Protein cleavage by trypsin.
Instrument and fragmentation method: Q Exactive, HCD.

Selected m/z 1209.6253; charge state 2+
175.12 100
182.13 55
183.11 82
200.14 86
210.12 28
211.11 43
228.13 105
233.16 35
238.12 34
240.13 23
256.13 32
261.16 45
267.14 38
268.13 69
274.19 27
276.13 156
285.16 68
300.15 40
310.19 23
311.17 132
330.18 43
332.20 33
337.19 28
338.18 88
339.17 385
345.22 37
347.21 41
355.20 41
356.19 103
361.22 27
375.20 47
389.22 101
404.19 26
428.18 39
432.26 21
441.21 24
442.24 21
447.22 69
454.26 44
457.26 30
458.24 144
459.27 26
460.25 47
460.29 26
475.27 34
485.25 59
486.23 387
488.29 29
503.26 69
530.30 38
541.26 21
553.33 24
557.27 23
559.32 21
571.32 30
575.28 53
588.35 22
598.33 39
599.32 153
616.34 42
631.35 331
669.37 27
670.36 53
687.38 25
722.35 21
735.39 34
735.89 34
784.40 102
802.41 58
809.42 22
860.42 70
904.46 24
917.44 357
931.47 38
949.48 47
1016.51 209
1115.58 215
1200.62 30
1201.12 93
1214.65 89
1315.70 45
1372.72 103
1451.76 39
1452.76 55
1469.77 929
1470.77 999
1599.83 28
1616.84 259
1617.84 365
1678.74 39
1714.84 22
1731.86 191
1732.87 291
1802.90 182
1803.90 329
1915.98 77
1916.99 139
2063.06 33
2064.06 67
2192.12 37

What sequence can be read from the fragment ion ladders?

Taking the precursor at m/z 1209.6253 with its charge of 2+, we get a neutral mass of 2417.236 Da.

In the y series, reading runs from the C-terminus and begins at water plus a proton (19.018):
y1 175.12: +156.10 = R
y2 274.19: +99.07 = V
y3 345.22: +71.03 = A
y4 459.27: +114.05 = N
y5 530.30: +71.03 = A
y6 631.35: +101.05 = T
y(n) 860.42: +229.07 = tentatively D + N, order unknown
y(n) 917.44: +57.02 = G
y(n) 1016.51: +99.07 = V
y(n) 1115.58: +99.07 = V
y(n) 1214.65: +99.07 = V
y(n) 1315.70: +101.05 = T
y(n) 1372.72: +57.02 = G
y(n) 1469.77: +97.05 = P
y(n) 1616.84: +147.07 = F
y(n) 1731.86: +115.02 = D
y(n) 1802.90: +71.04 = A
y(n) 1915.98: +113.08 = L/I
y(n) 2063.06: +147.08 = F
Spacing between the final y ion and MH+: 355.18 = a stretch that the mass alone does not identify

Reading the b ions from the N-terminus, with a proton (1.007) as the start:
b2 228.13: +227.12 = tentatively A + R, or L/I + N, or Q + V, order unknown
b3 285.16: +57.03 = G
b4 356.19: +71.03 = A
b5 503.26: +147.07 = F
b6 616.34: +113.08 = L/I
b7 687.38: +71.04 = A
b8 802.41: +115.03 = D
b9 949.48: +147.07 = F

Partial sequence: [227.12 Da]GAFLADFPGTVVVG[229.07 Da]TANAVR. Mass does not tell L from I, so L stands for either.

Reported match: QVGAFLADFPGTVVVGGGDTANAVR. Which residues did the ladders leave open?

The gap of 227.12 is QV, calculated 227.127.
The gap of 229.07 is GGD, calculated 229.070.
Whole peptide: calculated 2417.234 Da, measured 2417.236.

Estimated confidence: confident
Matched peaks:
1470.77 y16 13C
1469.77 y16
486.23 b5-NH3
339.17 b4-NH3
1617.84 y17 13C
917.44 y10
631.35 y6
1803.90 y19 13C
1732.87 y18 13C
1616.84 y17
1115.58 y12
1016.51 y11
1731.86 y18
1802.90 y19
276.13 internal GAF
599.32 b6-NH3
1916.99 y20 13C
228.13 b2
1372.72 y15
356.19 b4
784.40 b8-H2O
389.22 internal GAFL
175.12 y1
1201.12 p-NH3++
1214.65 y13
338.18 b4-H2O
200.14 a2
1915.98 y20
860.42 y9
268.13 b3-NH3
503.26 b5
447.22 internal FLAD
285.16 b3
2064.06 y21 13C
485.25 b5-H2O
802.41 b8
1452.76 y16-H2O 13C
670.36 b7-NH3
375.20 internal VGAF
949.48 b9
1315.70 y14
261.16 internal FL
454.26 internal PGTVV
211.11 b2-NH3
616.34 b6
355.20 internal PGTV
300.15 internal LAD
598.33 b6-H2O
1451.76 y16-H2O
931.47 b9-H2O
267.14 b3-H2O
530.30 y5
345.22 y3
233.16 internal FL-CO
735.89 y16++ 13C
475.27 a5
238.12 internal PGT-H2O
735.39 y16++
2063.06 y21
332.20 internal AFL
256.13 internal PGT
1200.62 p-H2O++
210.12 b2-H2O
274.19 y2
669.37 b7-H2O
459.27 y4
687.38 b7
553.33 internal PGTVVV
1714.84 y18-NH3
588.35 a6
442.24 y4-NH3